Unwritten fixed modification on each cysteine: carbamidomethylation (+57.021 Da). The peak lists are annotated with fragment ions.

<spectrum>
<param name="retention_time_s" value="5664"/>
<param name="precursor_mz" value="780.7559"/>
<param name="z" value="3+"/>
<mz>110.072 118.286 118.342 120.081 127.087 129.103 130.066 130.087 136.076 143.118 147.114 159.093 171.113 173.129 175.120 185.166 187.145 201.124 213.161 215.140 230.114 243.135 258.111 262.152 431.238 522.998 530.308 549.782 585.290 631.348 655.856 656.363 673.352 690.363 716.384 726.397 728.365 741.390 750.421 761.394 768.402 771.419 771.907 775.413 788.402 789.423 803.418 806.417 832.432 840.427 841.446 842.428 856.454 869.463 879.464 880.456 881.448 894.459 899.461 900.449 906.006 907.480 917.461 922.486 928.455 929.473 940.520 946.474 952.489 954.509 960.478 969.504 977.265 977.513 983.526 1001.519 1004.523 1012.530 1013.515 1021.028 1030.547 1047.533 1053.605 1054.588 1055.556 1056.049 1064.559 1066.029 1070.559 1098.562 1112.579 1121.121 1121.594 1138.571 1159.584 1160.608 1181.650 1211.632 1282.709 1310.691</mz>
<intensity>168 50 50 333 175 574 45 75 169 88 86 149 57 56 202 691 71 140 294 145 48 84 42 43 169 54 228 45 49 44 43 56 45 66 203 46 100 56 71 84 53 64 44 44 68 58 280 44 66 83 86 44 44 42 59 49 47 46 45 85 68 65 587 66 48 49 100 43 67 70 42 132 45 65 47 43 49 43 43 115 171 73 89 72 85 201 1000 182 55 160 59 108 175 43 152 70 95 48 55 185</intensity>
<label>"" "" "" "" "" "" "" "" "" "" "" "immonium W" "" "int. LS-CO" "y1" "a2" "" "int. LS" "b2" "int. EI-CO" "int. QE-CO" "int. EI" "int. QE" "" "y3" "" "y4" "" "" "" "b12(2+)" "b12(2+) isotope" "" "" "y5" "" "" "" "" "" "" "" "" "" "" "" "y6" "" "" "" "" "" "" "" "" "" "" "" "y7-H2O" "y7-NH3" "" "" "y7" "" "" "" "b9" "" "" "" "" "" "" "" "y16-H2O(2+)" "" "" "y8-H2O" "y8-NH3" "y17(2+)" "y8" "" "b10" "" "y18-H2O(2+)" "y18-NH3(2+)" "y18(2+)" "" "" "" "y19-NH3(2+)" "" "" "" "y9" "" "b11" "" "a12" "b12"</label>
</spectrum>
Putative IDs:
- VLSGNVRVDLQEINSWVQQR - very high, 99%
Molecular formula: C101H166N32O32
Monoisotopic mass: 2339.2346 Da
Intensity explained: 52%
Cleavages seen: 12 of 19
Measured neutral mass: 2339.246 Da
Residues whose order the peaks leave open: V1-L2, G4-D9

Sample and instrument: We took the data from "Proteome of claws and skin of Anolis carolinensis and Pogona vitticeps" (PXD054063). Species listed for the study: Anolis carolinensis and Pogona vitticeps. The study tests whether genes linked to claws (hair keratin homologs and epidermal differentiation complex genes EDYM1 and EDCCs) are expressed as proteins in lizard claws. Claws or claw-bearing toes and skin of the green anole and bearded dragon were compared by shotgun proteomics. Sample conditions: material: back skin. The sample was digested using trypsin. The peptide ions were fragmented by HCD; the mass spectrometer was Orbitrap Exploris 480.